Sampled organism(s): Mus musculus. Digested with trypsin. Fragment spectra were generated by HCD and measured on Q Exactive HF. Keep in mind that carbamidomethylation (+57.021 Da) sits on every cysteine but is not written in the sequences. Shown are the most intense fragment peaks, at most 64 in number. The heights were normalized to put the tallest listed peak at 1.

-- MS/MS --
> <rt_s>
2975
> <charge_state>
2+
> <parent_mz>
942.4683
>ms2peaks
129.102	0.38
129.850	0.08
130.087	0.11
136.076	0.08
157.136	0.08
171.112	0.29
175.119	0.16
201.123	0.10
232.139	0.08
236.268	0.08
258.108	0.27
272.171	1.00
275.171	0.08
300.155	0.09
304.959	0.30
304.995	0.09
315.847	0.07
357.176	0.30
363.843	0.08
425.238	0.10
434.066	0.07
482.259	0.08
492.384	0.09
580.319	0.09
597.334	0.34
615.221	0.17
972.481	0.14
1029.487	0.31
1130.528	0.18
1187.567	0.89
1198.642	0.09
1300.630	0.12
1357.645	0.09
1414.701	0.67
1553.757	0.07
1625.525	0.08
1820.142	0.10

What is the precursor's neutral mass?
Multiplying (m/z − 1.00728) by 2 gives a neutral mass of 1882.922 Da.

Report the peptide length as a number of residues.
21 residues in total.

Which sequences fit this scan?
1. VAADLGGLGTGSGSGSPVEPR, probability 99%

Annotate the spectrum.
  171.112 b2
  175.119 y1
  258.108 internal AAD
  272.171 y2
  300.155 internal ADL
  357.176 b4
  580.319 y5-NH3
  597.334 y5
  972.481 y10
  1029.487 y11
  1130.528 y12
  1187.567 y13
  1300.630 y14
  1357.645 y15
  1414.701 y16

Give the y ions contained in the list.
y1, y2, y5, y10, y11, y12, y13, y14, y15 and y16.

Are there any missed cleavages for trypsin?
None present.

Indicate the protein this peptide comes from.
Multiple epidermal growth factor-like domains protein 8 (Megf8, P60882), residues 2489 to 2509.